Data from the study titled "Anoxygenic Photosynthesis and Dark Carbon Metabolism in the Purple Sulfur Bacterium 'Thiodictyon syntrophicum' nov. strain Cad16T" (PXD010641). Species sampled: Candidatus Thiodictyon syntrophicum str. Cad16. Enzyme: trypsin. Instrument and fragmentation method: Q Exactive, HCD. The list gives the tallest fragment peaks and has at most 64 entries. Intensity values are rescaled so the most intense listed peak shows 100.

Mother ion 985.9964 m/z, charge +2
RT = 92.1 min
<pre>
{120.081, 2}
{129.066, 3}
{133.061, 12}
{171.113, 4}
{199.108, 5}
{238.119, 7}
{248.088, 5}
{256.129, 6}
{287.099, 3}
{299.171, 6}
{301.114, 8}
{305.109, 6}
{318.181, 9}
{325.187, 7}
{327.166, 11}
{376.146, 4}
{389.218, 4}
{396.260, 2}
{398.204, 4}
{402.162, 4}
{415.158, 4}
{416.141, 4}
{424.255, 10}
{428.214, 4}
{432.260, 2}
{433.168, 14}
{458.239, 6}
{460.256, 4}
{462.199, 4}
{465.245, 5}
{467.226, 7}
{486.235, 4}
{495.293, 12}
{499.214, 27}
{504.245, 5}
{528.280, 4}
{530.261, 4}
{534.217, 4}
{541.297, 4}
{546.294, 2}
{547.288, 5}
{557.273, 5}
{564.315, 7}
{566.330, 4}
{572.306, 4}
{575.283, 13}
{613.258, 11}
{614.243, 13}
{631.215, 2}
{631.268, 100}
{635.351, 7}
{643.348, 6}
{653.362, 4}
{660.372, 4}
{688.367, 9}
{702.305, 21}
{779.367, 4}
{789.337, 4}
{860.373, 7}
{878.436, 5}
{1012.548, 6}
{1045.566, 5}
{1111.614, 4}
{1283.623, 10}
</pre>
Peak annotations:
m/z 133.061: y1
m/z 248.088: y2
m/z 305.109: y3
m/z 376.146: y4
m/z 433.168: y5
m/z 534.217: y6
m/z 631.268: y7
m/z 702.305: y8
m/z 789.337: y9
m/z 860.373: y10
m/z 1283.623: y15
m/z 318.181: b3
m/z 546.294: b5
m/z 688.367: b7
m/z 1012.548: b11
m/z 1111.614: b12
m/z 287.099: y3-H2O
m/z 415.158: y5-H2O
m/z 416.141: y5-NH3
m/z 613.258: y7-H2O
m/z 614.243: y7-NH3
m/z 528.280: b5-H2O
m/z 660.372: a7
m/z 129.066: GA internal
m/z 171.113: GL internal
m/z 199.108: PT internal
m/z 238.119: SAP-H2O internal
m/z 256.129: SAP internal
m/z 299.171: GAVA internal
m/z 301.114: GAGD internal
m/z 325.187: APVG internal
m/z 327.166: ASAP internal
m/z 424.255: PVGAV internal
m/z 495.293: PVGAVA internal
m/z 499.214: PTGAGD internal
m/z 120.081: imm(F)
Call: FGLIDAAPVGAVASAPTGAGDN
How sure: almost certain
Chemical formula: C86H135N23O30
Precursor error: +1.9 ppm
Matched intensity: 74%
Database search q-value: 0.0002
Protein's organism: Candidatus Thiodictyon
Observed mass: 1969.978 Da